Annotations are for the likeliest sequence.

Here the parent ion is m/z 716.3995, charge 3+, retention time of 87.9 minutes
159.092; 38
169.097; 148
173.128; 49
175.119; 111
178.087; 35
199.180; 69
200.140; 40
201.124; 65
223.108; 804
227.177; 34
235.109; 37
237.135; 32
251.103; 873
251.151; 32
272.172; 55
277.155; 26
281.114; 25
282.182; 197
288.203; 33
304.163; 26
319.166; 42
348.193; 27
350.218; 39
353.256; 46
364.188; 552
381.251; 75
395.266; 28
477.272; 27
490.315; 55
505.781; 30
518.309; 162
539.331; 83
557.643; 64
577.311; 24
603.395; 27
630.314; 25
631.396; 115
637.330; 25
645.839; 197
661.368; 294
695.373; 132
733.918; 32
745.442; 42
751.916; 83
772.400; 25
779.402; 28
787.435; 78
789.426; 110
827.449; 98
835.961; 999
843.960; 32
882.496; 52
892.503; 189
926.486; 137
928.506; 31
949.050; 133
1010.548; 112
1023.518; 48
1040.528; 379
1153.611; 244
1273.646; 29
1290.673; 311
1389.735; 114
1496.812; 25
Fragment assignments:
PA internal 169.097
y1 175.119
LL-CO internal 199.180
a2 223.108
LL internal 227.177
VH internal 237.135
b2 251.103
HI internal 251.151
YL internal 277.155
LPA internal 282.182
y2 304.163
IVH internal 350.218
b3 364.188
PAIV internal 381.251
LLPA internal 395.266
b4 477.272
PAIVH internal 518.309
y9^2 577.311
PAIVHI internal 631.396
y10-NH3^2 637.330
y10^2 645.839
y5 661.368
y11^2 695.373
y12^2 751.916
y6-NH3 772.400
y13^2 787.435
y6 789.426
y14-NH3^2 827.449
y14^2 835.961
y15^2 892.503
y7 926.486
y16^2 949.050
y8 1040.528
y9 1153.611
y10-NH3 1273.646
y10 1290.673
y11 1389.735
Matches:
1. SYLLPAIVHINHQPFLER (99%)
Elemental formula: C101H155N27O25
Monoisotopic mass: 2146.1687 Da
Mass error: +3.7 ppm
Intensity explained: 85%
Bonds covered: 14 of 17
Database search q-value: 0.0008
Neutral mass: 2146.177 Da
Specificity: one end was not made by the enzyme
Order taken from the database: S1-Y2, P14-L16

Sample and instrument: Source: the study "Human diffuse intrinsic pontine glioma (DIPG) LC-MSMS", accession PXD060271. Sample origin: Homo sapiens. Sample conditions: material: cells; extract: anti-Flag immunoprecipitation. The sample was digested using trypsin. Mass spectrometer Q Exactive HF, fragmentation HCD.